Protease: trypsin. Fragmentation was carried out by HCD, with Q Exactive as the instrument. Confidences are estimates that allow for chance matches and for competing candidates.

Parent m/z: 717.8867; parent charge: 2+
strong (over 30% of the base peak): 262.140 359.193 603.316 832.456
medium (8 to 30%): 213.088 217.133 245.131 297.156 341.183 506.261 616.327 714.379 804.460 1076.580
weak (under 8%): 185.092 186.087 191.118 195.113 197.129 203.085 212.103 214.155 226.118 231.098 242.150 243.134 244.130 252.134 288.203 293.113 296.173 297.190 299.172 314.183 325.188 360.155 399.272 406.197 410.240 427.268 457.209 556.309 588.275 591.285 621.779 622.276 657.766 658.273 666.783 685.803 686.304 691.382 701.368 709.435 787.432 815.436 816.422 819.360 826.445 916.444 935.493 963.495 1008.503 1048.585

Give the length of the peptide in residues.
Length: 12 residues.

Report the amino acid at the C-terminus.
Lysine [K].

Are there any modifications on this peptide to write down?
No modification to report.

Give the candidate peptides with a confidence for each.
KGQIEYIPFPDK
Posterior probability: 0.99

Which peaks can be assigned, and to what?
y3 = 359.19, y5 = 603.32, b7 = 832.46, y2 = 262.14, int(PD) = 213.09, y3-H2O = 341.18, a7 = 804.46, b3-NH3 = 297.16, y4 = 506.26, b9 = 1076.58, y10-H2O^2 = 616.33, int(IEY) = 406.20, a4 = 399.27, b3 = 314.18, b5 = 556.31, int(IE) = 243.13, int(PD-CO) = 185.09, y2-H2O = 244.13, int(QI) = 242.15, int(GQI) = 299.17, int(GQ) = 186.09, y8 = 1008.50, b4 = 427.27, b7-NH3 = 815.44, int(PFPD) = 457.21, b4-NH3 = 410.24, b6-H2O = 701.37, int(QI-CO) = 214.16, a9 = 1048.59, int(EY) = 293.11, b3-H2O = 296.17, int(FPD) = 360.16

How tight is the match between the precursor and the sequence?
The error is +2.4 ppm, given a calculated m/z of 717.8850.

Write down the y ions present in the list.
y2, y3, y4, y5 and y8.